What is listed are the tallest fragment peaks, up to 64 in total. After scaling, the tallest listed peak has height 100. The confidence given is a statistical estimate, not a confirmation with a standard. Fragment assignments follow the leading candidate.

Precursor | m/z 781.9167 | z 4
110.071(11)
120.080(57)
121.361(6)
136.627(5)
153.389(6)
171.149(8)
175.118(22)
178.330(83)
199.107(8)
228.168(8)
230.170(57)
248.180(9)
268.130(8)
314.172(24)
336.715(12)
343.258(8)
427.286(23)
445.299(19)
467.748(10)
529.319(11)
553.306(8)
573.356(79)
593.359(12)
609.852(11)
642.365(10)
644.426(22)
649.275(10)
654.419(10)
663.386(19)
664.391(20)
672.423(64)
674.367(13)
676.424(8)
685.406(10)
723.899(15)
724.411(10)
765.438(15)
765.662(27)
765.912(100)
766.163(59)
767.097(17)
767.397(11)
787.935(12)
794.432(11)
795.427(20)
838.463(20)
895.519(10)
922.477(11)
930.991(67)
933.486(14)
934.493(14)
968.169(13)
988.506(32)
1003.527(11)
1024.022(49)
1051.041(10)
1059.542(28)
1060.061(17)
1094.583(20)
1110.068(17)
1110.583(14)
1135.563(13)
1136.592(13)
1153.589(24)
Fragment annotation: {"b3": 573.356, "y14^2+": 930.991, "b4": 672.423, "imm F": 120.080, "whole tag": 230.170, "y16^2+": 1024.022, "y15^2+": 988.506, "y17^2+": 1059.542, "y19^2+": 1153.589, "b2-H2O": 427.286, "a4": 644.426, "y1": 175.118, "y12^2+": 838.463, "b2": 445.299, "y18^2+": 1110.068, "y10^2+": 723.899, "y9^2+": 674.367, "b4^2+": 336.715, "y11^2+": 787.935, "y8^2+": 609.852, "y14-NH3^2+": 922.477, "b13-NH3^2+": 767.397, "y5": 649.275, "y17-NH3^2+": 1051.041, "b4-H2O": 654.419, "y7^2+": 553.306}
Proposed peptide: K(tmt)SQVFSTAADGQTQVEIK(tmt)VC(cam)QGER
ID confidence: almost certain
Error: -0.4 ppm | Matched intensity: 51% | Bond coverage: 17 of 23 | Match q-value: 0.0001 | Source protein: Stress-70 protein, mitochondrial (HSPA9, P38646) | Species: Homo sapiens | Neutral mass: 3123.638 Da | Order not fixed by the main ion series: K1-S2, G11-Q12, K18-V19, C20-E23

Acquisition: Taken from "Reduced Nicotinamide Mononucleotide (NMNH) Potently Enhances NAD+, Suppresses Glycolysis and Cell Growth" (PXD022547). The specimen is from Homo sapiens. The sample: material: cultured cells. The digest was prepared with trypsin. Acquisition: HCD on Orbitrap Fusion Lumos.